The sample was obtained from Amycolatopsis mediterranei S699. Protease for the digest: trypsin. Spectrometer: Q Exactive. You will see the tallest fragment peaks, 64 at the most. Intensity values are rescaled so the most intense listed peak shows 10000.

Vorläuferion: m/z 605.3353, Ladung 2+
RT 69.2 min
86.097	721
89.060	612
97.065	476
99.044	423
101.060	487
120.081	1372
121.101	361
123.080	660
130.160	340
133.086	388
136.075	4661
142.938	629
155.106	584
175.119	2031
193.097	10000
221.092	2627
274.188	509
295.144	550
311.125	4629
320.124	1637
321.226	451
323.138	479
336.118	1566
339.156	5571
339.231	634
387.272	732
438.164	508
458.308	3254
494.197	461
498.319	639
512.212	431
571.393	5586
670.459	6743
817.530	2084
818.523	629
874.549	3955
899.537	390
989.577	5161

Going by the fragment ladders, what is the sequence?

The neutral mass calculated from the precursor m/z 605.3353 and charge 2+ is 1208.656 Da.

Beginning at water plus a proton (19.018), read the y ions from the C-terminus:
y1 175.119: +156.101 = R
y2 274.188: +99.069 = V
y3 387.272: +113.084 = L/I
y4 458.308: +71.036 = A
y5 571.393: +113.085 = L/I
y6 670.459: +99.066 = V
y7 817.530: +147.071 = F
y8 874.549: +57.019 = G
y9 989.577: +115.028 = D
Mass difference, last y ion to MH+: 220.09 = maybe G + Y; order not shown

b series read N-terminus first; origin at a proton (1.007):
b2 221.092: +220.085 = maybe G + Y; order not shown
b3 336.118: +115.026 = D

What the steps support is <gap 220.085>DGFVLALVR; they leave the rest open. L stands for leucine or isoleucine, which have the same mass.

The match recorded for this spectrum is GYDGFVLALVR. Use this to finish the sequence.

220.085 = GY (calculated 220.085)
Its calculated mass is 1208.655 Da, and the precursor gives 1208.656.

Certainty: very strong, 99%
Matched peaks: Imm-L/I 86.10 | Imm-F 120.08 | Imm-Y 136.08 | y1 175.12 | a2 193.10 | b2 221.09 | y2 274.19 | int. DGF 320.12 | b3 336.12 | y3 387.27 | y4 458.31 | y5 571.39 | y6 670.46 | y7 817.53 | y8 874.55 | y9 989.58